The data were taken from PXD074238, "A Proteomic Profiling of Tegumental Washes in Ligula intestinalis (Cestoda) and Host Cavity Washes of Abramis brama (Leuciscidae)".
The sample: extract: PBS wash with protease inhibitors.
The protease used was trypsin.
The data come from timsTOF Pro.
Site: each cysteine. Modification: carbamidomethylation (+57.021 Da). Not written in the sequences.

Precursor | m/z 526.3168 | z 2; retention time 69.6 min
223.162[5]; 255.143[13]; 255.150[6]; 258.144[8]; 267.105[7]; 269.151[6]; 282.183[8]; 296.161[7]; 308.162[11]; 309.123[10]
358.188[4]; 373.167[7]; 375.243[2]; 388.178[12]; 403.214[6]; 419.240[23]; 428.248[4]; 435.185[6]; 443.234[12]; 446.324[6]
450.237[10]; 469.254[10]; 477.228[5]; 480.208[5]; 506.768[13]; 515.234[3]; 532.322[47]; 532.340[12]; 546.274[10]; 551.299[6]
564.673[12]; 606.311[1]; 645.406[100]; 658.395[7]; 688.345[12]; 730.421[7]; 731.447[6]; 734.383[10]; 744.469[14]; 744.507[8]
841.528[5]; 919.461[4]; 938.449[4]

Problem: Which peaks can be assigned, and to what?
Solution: 645.406 y5, 532.322 y4, 419.240 y3, 744.469 y6, 255.143 y2-NH3, 308.162 b3, 841.528 y7

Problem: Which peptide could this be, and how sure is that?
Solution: (-17.03)-QVPVILFPR, probability 99%

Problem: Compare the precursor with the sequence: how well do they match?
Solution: A theoretical m/z of 526.3186 puts the error at -3.4 ppm.